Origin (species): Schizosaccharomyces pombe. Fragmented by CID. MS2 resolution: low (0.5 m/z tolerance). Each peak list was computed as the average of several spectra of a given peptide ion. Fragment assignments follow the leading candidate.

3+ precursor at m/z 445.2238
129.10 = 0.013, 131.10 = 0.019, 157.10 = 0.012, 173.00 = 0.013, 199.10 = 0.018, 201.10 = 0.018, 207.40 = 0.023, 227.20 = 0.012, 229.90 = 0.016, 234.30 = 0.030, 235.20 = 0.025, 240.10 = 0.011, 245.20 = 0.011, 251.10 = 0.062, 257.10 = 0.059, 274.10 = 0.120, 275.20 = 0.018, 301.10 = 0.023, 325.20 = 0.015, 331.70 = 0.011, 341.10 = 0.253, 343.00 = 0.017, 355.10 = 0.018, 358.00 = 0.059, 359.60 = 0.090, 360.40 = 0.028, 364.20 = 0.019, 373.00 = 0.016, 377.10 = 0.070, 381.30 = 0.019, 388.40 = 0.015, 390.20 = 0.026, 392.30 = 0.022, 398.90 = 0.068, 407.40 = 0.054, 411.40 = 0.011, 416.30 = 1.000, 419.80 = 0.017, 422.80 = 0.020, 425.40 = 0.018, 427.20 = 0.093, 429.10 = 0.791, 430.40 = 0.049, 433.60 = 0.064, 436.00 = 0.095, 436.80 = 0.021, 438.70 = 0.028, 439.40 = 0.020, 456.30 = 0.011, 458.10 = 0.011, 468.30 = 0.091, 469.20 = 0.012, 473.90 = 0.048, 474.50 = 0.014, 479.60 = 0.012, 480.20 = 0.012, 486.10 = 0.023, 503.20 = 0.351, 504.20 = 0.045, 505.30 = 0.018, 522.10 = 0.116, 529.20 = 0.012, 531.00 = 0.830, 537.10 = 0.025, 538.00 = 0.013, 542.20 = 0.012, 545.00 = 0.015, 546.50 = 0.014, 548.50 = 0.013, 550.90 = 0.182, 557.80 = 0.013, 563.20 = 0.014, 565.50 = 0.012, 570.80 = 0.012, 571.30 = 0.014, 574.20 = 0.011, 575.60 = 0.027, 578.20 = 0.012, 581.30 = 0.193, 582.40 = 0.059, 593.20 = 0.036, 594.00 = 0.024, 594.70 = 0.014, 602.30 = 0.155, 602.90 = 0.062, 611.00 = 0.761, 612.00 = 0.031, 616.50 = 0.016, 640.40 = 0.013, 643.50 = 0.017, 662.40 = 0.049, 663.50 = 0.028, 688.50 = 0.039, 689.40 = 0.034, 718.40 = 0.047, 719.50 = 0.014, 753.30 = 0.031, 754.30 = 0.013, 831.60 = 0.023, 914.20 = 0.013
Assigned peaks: 468.30 (y4), 581.30 (y5), 718.40 (y6), 359.60 (y6++), 831.60 (y7), 416.30 (y7++), 473.90 (y8++), 531.00 (y9++), 611.00 (y10++), 274.10 (b2), 503.20 (b4), 753.30 (b6), 550.90 (b9++), 522.10 (y9-H2O++ or y9-NH3++), 469.20 (y4 13C), 504.20 (b4 13C), 582.40 (y5 13C), 719.50 (y6 13C), 754.30 (b6 13C)
Peptide candidates:
- LC[+57.0215]NDLHLSFSK	99%
Mods: carbamidomethylation on C2
Molecular formula: C58H92N16O18S
Calculated mass: 1332.6496 Da
Bond coverage: 8 of 10
Protein: 5'-3' exoribonuclease 1 (exo2, P40383)
Residues: 423-433
Order not shown by the fragments: S8-F9, S10-K11